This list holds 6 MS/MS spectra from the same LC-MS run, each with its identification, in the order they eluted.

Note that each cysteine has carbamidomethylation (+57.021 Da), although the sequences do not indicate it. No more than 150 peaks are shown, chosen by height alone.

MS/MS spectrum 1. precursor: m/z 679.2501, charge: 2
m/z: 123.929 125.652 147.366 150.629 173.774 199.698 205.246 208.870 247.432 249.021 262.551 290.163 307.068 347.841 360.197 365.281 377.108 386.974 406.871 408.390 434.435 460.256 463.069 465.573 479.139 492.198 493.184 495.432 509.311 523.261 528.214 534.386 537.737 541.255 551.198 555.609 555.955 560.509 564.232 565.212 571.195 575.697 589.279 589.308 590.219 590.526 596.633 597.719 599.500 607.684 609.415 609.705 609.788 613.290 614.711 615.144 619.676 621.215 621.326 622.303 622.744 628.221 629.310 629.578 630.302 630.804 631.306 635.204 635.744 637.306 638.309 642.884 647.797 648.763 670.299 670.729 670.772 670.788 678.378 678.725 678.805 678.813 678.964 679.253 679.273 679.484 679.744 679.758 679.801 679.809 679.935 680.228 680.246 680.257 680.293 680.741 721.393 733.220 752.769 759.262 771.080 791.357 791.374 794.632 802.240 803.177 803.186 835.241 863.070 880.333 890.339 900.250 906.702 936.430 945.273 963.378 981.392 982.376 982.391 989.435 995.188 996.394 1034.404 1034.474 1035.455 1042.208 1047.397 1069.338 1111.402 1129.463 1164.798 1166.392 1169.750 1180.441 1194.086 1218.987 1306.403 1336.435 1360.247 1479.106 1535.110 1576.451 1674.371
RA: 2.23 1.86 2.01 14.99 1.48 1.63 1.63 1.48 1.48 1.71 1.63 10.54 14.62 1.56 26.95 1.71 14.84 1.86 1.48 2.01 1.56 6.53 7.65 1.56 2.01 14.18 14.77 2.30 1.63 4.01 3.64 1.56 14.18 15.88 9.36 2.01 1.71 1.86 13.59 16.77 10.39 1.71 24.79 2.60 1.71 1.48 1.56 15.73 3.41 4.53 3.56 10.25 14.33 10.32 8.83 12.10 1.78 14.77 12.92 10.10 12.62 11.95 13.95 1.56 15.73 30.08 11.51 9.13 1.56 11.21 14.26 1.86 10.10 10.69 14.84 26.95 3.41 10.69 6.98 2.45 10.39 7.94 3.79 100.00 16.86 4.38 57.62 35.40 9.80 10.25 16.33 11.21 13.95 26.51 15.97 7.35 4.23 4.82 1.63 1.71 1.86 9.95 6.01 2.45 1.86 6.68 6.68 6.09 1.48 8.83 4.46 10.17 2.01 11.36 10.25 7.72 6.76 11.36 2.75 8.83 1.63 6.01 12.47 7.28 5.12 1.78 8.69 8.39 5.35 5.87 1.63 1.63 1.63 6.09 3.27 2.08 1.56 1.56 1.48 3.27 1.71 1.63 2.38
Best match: NDM[Oxidation]TY[Phospho]NYANR
Chance of being right: 0.99
Assignments:
360.197 → y3
377.108 → b3
523.261 → y4
637.306 → y5
670.729 → precursor-17^2+
835.241 → b6
880.333 → y6
963.378 → y7-18
981.392 → y7
982.391 → y7 13C
1069.338 → b8
1111.402 → y8-17

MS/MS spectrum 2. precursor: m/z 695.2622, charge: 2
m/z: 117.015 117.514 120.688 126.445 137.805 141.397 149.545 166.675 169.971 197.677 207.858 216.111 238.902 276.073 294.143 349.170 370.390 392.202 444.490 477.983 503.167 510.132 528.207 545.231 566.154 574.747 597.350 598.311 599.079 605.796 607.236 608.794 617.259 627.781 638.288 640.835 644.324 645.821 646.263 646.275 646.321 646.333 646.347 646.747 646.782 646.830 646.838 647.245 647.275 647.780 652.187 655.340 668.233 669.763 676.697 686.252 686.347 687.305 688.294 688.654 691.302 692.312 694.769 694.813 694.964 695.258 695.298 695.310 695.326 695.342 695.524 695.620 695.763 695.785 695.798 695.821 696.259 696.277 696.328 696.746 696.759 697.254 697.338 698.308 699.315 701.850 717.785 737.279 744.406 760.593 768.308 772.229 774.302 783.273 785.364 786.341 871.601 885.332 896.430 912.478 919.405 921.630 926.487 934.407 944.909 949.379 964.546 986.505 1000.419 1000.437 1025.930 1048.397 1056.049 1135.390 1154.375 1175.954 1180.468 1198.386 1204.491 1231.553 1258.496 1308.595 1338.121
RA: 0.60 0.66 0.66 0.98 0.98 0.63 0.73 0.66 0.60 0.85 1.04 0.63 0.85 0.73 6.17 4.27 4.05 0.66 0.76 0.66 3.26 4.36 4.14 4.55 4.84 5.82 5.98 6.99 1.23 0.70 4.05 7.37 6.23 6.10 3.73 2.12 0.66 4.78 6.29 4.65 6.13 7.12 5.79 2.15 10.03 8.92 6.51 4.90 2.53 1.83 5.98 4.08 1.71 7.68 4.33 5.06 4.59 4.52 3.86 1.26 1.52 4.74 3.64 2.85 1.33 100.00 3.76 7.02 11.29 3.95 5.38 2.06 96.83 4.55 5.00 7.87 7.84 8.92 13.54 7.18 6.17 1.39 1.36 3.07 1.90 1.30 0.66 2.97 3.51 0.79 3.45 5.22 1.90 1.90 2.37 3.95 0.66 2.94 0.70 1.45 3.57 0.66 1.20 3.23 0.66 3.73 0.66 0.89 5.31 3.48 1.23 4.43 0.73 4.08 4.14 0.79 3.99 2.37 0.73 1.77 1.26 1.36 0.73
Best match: GYDDRDYY[Phospho]SR
Chance of being right: 0.85
Assignments:
607.236 → b5
646.275 → precursor-98^2+
668.233 → y4
686.252 → precursor-18^2+
695.258 → precursor^2+
783.273 → y5
885.332 → b7
1198.386 → b9-17

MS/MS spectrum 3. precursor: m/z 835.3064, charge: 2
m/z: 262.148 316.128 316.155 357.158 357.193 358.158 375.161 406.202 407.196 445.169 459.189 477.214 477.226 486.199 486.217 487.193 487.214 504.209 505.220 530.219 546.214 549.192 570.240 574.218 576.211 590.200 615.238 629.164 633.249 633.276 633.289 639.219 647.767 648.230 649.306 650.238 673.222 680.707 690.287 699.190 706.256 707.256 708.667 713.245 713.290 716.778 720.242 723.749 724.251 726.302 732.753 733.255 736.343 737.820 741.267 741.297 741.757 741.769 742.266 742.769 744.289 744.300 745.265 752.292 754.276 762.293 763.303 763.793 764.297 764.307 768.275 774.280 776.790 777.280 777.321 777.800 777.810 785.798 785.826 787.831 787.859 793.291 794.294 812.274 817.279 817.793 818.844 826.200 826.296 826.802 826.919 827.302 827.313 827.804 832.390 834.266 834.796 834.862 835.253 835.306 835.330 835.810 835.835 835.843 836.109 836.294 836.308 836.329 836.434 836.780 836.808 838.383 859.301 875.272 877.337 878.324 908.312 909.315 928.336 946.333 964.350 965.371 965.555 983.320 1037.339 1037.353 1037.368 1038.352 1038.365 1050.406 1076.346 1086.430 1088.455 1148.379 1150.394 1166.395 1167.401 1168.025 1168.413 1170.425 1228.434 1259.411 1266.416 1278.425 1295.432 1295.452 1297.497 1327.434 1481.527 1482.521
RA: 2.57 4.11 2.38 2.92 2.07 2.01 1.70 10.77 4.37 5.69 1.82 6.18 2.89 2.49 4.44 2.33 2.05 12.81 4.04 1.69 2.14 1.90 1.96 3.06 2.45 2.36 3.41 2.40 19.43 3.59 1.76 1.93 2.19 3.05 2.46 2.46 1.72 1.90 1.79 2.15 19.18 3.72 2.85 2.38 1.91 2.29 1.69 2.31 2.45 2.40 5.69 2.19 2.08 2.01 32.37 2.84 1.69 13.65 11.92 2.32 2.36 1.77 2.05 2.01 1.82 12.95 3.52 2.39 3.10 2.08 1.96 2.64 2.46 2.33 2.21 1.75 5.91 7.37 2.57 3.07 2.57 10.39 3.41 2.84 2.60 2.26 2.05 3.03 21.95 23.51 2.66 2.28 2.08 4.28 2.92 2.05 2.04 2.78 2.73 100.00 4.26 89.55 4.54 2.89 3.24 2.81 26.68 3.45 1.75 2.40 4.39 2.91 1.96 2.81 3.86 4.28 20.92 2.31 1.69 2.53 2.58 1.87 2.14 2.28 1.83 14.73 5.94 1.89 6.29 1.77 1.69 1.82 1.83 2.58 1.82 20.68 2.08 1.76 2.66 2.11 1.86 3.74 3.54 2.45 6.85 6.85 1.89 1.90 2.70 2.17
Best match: STWEEEDSGY[Phospho]GSSR
Chance of being right: 0.99
Assignments:
262.148 → y2
316.128 → internal WE
357.158 → b3-18
375.161 → b3
406.202 → y4
445.169 → internal WEE
486.199 → b4-18
504.209 → b4
574.218 → internal WEEE
615.238 → b5-18
633.249 → b5
639.219 → y11-18^2+
648.230 → y11^2+
706.256 → y6
707.256 → y6 13C
732.753 → y12-17^2+
733.255 → y12-17^2+ 13C
741.267 → y12^2+
741.769 → y12^2+ 13C
742.266 → y12^2+ 13C2
742.769 → y12^2+ 13C3
744.289 → b6-18
762.293 → b6
763.303 → b6 13C
764.307 → b6 13C2
793.291 → y7
794.294 → y7 13C
826.296 → precursor-18^2+
826.802 → precursor-18^2+ 13C
827.302 → precursor-18^2+ 13C2
827.804 → precursor-18^2+ 13C3
835.306 → precursor^2+
835.810 → precursor^2+ 13C
859.301 → b7-18
877.337 → b7
908.312 → y8
909.315 → y8 13C
946.333 → b8-18
964.350 → b8
1037.353 → y9
1038.352 → y9 13C
1038.365 → y9 13C
1148.379 → y10-18
1166.395 → y10
1167.401 → y10 13C
1168.413 → y10 13C2
1278.425 → y11-17
1295.452 → y11
1481.527 → y12
1482.521 → y12 13C

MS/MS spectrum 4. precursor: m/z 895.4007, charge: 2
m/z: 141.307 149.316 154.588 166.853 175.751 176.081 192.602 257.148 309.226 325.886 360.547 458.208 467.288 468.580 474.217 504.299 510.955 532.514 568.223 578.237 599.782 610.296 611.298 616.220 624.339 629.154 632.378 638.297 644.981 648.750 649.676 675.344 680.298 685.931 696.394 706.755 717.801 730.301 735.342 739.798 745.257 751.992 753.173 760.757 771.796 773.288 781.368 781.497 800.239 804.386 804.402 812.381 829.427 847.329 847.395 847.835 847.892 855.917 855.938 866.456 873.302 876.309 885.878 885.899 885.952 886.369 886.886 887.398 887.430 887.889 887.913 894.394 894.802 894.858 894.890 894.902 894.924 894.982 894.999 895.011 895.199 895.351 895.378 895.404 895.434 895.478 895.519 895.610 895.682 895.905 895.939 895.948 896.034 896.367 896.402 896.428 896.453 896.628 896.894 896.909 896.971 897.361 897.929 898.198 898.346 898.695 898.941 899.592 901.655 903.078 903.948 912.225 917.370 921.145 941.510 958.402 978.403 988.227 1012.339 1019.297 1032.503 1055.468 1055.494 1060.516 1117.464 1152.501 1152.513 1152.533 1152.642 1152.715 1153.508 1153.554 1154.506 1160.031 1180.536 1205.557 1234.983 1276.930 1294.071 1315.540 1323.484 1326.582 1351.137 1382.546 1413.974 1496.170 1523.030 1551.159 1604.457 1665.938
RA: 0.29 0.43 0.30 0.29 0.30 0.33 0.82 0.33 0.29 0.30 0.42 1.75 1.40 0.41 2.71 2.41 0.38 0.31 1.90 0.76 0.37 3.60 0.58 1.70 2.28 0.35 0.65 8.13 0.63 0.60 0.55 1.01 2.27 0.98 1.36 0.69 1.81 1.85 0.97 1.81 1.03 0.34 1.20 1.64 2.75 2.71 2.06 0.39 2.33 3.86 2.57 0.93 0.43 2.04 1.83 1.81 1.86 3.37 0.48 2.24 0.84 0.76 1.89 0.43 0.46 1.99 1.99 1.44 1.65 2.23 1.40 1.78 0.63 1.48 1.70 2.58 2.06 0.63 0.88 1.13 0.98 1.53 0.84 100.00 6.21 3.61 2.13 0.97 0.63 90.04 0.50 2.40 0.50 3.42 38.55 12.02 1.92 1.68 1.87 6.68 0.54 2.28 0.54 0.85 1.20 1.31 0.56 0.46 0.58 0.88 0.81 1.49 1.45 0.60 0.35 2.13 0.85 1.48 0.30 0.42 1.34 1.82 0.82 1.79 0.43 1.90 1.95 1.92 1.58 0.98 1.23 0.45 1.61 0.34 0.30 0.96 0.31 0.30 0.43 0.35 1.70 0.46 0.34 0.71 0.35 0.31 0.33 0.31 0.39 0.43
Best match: NDIASHPPVEGSY[Phospho]APR
Chance of being right: 0.90
Assignments:
638.297 → b6
680.298 → y12-17^2+
730.301 → y6
735.342 → b7
886.886 → precursor-17^2+
895.404 → precursor^2+
958.402 → y8
1055.468 → y9
1060.516 → b10
1152.513 → y10

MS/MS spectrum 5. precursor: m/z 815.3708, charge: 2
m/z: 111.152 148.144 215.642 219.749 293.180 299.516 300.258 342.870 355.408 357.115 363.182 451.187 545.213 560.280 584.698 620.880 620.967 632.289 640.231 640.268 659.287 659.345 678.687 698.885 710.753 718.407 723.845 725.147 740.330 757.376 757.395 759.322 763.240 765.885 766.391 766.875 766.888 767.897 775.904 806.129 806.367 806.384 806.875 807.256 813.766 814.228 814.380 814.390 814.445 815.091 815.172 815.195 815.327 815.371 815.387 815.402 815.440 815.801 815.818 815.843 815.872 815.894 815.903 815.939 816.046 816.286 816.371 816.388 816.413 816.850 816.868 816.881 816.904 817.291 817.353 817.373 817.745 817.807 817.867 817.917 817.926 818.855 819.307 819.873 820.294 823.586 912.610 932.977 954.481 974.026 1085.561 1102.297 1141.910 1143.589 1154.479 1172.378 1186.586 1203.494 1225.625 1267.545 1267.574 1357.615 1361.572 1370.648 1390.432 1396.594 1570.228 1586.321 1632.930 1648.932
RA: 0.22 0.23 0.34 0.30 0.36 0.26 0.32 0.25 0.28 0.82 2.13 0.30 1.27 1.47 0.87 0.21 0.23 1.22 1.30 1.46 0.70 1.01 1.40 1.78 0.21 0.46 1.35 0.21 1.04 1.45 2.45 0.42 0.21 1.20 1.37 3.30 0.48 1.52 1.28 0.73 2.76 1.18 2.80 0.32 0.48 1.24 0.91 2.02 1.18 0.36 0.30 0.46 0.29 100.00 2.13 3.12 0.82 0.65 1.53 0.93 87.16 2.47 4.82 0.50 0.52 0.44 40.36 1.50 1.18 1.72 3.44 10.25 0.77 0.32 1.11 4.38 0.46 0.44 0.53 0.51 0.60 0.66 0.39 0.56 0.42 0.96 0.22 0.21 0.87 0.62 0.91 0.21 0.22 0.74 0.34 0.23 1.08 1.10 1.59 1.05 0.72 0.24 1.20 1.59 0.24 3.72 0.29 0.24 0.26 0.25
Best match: LY[Phospho]STIRPY[Phospho]LESK
Chance of being right: 0.85
Assignments:
357.115 → b2
363.182 → y3
640.268 → b5-18
766.391 → precursor-98^2+
766.888 → precursor-98^2+ 13C
806.367 → precursor-18^2+
806.875 → precursor-18^2+ 13C
815.371 → precursor^2+
1154.479 → b8
1186.586 → y9
1267.545 → b9
1396.594 → b10

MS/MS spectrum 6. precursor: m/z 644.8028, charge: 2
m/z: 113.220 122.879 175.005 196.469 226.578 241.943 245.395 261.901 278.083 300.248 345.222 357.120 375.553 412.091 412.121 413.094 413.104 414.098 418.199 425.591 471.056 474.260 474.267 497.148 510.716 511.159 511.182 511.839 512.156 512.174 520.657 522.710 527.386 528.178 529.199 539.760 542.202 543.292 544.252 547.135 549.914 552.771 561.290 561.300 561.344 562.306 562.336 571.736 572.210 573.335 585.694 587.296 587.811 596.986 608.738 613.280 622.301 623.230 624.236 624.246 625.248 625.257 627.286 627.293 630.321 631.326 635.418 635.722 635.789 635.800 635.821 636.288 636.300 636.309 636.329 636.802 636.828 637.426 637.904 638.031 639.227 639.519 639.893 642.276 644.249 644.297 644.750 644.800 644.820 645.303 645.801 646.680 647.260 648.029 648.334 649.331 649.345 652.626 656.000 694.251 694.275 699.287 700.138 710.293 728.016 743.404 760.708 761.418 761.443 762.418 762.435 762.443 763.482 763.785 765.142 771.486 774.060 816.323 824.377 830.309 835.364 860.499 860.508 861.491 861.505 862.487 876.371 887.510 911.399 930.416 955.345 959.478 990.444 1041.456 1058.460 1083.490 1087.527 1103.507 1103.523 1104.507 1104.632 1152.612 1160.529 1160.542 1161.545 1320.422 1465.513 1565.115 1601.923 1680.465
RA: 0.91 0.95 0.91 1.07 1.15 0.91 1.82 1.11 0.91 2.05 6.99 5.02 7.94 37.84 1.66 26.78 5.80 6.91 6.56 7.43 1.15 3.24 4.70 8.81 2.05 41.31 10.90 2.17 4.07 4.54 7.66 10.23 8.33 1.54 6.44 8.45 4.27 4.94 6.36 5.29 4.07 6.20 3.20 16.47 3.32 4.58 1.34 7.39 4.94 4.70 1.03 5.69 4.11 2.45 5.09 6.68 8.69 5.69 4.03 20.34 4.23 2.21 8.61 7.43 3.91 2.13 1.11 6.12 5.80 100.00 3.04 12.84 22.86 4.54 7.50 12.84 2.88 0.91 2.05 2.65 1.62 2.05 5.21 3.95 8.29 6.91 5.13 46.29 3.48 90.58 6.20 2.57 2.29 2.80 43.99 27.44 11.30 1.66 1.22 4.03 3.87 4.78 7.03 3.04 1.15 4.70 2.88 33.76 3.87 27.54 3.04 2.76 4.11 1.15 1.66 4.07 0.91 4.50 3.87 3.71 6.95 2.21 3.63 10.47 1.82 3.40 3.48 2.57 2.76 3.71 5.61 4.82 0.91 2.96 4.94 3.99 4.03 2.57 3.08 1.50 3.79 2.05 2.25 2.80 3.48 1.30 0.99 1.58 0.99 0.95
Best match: QGY[Phospho]VLSSIEGR
Chance of being right: 0.99
Assignments:
412.091 → b3-17
474.267 → y4
511.159 → b4-17
528.178 → b4
543.292 → y5-18
561.300 → y5
562.306 → y5 13C
624.246 → b5-17
625.248 → b5-17 13C
630.321 → y6-18
631.326 → y6-18 13C
635.800 → precursor-18^2+
636.288 → precursor-17^2+
636.300 → precursor-18^2+ 13C
636.802 → precursor-18^2+ 13C2
644.800 → precursor^2+
648.334 → y6
710.293 → b6-18
743.404 → y7-18
761.418 → y7
762.418 → y7 13C
860.499 → y8
861.505 → y8 13C
911.399 → b8-17
1103.507 → y9
1104.507 → y9 13C
1160.529 → y10

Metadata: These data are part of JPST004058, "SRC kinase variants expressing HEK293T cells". The sample was obtained from Homo sapiens. The sample: strain: HEK293T; material: cell lysate; extract: TiO2 phosphopeptide enrichment. Cleavage enzyme: trypsin.